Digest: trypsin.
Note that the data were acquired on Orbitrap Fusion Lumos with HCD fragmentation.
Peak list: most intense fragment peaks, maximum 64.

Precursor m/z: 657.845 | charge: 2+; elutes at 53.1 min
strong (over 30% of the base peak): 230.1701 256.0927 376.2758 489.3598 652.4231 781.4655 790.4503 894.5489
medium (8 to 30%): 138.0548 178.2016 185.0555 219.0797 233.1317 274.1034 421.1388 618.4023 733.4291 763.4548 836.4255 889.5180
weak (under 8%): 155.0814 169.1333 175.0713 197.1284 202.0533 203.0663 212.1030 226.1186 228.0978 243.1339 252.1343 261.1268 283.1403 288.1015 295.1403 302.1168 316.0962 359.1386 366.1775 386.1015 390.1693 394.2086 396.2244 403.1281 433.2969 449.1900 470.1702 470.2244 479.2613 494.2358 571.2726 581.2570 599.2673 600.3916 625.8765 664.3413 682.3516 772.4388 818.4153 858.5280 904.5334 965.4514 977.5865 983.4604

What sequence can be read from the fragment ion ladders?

The neutral mass is 1313.675 Da for the 2+ precursor at m/z 657.845.

y ladder (C-terminus first), start = water + proton (19.018):
y1 376.2758: +357.2580 = K(+229.16)
y2 489.3598: +113.0840 = L/I
y3 652.4231: +163.0633 = Y
y4 781.4655: +129.0424 = E
y5 894.5489: +113.0834 = L/I
Subtracting the last y ion from MH+: 420.13 = a stretch that the mass alone does not identify

b ladder, starting at 1.007 for a proton, read from the N-terminus:
b2 203.0663: +202.0590 = tentatively A + M, or D + S, order unknown
b3 274.1034: +71.0371 = A
b4 421.1388: +147.0354 = M(+15.99)

So far the sequence reads (202.0590 Da)AM[Oxidation]LEYLK[TMT6plex], with masses in place of the unread parts. Mass does not tell L from I, so L stands for either.

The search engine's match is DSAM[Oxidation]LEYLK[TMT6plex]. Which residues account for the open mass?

202.0590: DS, 202.059 by calculation
Its calculated mass is 1313.674 Da, and the precursor gives 1313.675.

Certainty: 0.99
Labelled peaks: a2 175.0713, b2-H2O 185.0555, b2 203.0663, internal AM[Oxidation] 219.0797, whole tag 230.1701, internal M[Oxidation]L-CO 233.1317, internal LE 243.1339, b3-H2O 256.0927, internal M[Oxidation]L 261.1268, b3 274.1034, y1 376.2758, internal M[Oxidation]LE 390.1693, b4-H2O 403.1281, b4 421.1388, b5-CH4SO 470.2244, y2 489.3598, b6-CH4SO 599.2673, y3 652.4231, y4-H2O 763.4548, y4 781.4655, y5 894.5489, y6-CH4SO 977.5865